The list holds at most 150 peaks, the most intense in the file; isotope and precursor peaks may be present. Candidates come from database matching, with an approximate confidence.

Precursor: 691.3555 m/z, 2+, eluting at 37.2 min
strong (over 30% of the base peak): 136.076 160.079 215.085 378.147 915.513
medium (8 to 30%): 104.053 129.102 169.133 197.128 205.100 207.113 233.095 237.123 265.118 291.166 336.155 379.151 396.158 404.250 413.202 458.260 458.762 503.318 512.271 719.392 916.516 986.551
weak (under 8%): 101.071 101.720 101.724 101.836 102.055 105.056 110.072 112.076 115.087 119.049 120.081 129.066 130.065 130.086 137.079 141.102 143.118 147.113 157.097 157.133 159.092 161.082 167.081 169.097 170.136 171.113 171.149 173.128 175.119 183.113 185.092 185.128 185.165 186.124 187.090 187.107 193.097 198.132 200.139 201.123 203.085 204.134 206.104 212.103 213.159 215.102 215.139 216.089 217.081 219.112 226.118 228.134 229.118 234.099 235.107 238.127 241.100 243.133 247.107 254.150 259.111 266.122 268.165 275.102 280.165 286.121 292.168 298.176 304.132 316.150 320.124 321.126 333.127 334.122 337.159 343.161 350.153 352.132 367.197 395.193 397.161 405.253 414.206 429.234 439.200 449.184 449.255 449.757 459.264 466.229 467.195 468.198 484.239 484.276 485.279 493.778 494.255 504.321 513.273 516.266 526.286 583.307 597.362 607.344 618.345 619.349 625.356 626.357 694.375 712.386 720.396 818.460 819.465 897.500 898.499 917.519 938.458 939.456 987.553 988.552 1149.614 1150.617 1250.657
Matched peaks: [(136.08, "Y immonium"), (915.51, "y9"), (378.15, "b3-H2O"), (215.09, "b2-H2O"), (233.10, "b2"), (205.10, "a2"), (104.05, "M immonium"), (916.52, "y9 isotope"), (458.26, "y9 2+"), (169.13, "int. PV-CO"), (413.20, "int. PVTD"), (396.16, "b3"), (719.39, "y7"), (129.10, "y1-H2O"), (197.13, "int. PV"), (291.17, "y3"), (404.25, "y4"), (986.55, "y10"), (207.11, "int. YA-CO"), (265.12, "int. TY"), (512.27, "int. PVTDV"), (336.16, "int. TYA"), (503.32, "y5"), (237.12, "int. TY-CO"), (458.76, "y9 2+ isotope"), (379.15, "b3-H2O isotope"), (235.11, "int. YA"), (204.13, "y2"), (987.55, "y10 isotope"), (625.36, "int. PVTDVL"), (137.08, "Y immonium isotope"), (316.15, "int. VTD"), (147.11, "y1"), (201.12, "int. VT"), (720.40, "y7 isotope"), (298.18, "int. PVT"), (818.46, "y8"), (467.20, "b4"), (1149.61, "y11"), (618.35, "y6"), (917.52, "y9 2nd isotope"), (1150.62, "y11 isotope"), (439.20, "a4"), (186.12, "y2-H2O"), (183.11, "int. VT-H2O"), (169.10, "int. AP"), (397.16, "b3 isotope"), (247.11, "int. TY-H2O"), (130.09, "y1-NH3"), (513.27, "int. PVTDV isotope"), (414.21, "int. PVTD isotope"), (216.09, "b2-H2O isotope"), (819.47, "y8 isotope"), (234.10, "b2 isotope"), (217.08, "int. TD"), (141.10, "int. AP-CO"), (173.13, "int. VT-CO"), (449.18, "b4-H2O"), (405.25, "y4 isotope"), (449.26, "y9-H2O 2+"), (280.17, "int. PVT-H2O"), (897.50, "y9-H2O"), (493.78, "y10 2+"), (187.11, "y2-NH3"), (626.36, "int. PVTDVL isotope"), (337.16, "int. TYA isotope"), (292.17, "y3 isotope"), (206.10, "a2 isotope"), (266.12, "int. TY isotope"), (429.23, "int. TDVL"), (504.32, "y5 isotope"), (1250.66, "y12"), (185.17, "int. VL-CO"), (988.55, "y10 2nd isotope"), (619.35, "y6 isotope"), (898.50, "y9-H2O isotope"), (170.14, "int. PV-CO isotope"), (213.16, "int. VL"), (459.26, "y9 2+ 2nd isotope"), (238.13, "int. TY-CO isotope"), (198.13, "int. PV isotope"), (215.10, "int. DV"), (449.76, "y9-H2O 2+ isotope"), (105.06, "M immonium isotope"), (468.20, "b4 isotope"), (268.17, "int. APV")]
Suggested sequence: MTYAPVTDVLSGK (very high, 99%)
Share of listed intensity explained: 83%
Backbone bonds with an ion: 12 of 12
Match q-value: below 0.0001
Source protein: Asparagine--tRNA ligase (asnS, B6EKD0)
Position in protein: 1-13
Protein's organism: Aliivibrio salmonicida

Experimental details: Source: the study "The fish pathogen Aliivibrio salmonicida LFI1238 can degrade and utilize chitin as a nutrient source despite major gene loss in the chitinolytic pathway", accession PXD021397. The sample was prepared from Aliivibrio salmonicida LFI1238. Sample details: strain: LFI1238; medium: minimal medium with 1% beta-chitin as sole carbon source; time: mid-exponential phase. The protease here was trypsin. For these measurements the instrument was Q Exactive and fragmentation was done by HCD.